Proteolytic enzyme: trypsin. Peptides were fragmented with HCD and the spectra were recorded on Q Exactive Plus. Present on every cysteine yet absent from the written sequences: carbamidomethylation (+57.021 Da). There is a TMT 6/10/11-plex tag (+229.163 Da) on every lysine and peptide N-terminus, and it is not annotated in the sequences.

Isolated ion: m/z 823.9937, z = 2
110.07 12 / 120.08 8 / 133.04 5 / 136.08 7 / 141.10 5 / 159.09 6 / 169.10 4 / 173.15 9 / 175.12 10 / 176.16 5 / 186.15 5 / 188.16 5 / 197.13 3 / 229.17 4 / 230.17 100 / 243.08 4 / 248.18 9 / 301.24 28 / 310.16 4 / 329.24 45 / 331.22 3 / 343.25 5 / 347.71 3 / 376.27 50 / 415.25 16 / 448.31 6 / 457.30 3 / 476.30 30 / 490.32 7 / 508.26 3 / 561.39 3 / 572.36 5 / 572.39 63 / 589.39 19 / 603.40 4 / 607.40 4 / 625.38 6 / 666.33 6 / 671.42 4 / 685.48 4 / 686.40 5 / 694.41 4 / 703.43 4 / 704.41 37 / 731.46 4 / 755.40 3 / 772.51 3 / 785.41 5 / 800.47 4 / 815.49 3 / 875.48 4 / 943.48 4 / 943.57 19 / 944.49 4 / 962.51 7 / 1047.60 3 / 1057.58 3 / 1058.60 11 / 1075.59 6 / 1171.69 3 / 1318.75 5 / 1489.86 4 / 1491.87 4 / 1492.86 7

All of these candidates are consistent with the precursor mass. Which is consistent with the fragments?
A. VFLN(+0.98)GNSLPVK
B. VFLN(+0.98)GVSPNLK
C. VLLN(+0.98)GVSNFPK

(A)
The counts of b and y ions that match are 15 for A, 10 for B and 3 for C.

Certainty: near certain
Marked peaks:
- 230.17: cleaved tag
- 572.39: y3
- 376.27: y1
- 329.24: b1
- 704.41: b4
- 476.30: b2
- 301.24: a1
- 589.39: b3
- 943.57: y7
- 1058.60: y8
- 120.08: Imm-F
- 962.51: b7
- 1075.59: b8
- 448.31: a2
- 686.40: b4-H2O
- 1318.75: y10
- 685.48: y4
- 875.48: b6
- 944.49: b7-H2O
- 561.39: a3
- 1057.58: b8-H2O
- 1171.69: y9
- 1047.60: a8
- 197.13: internal PV
- 772.51: y5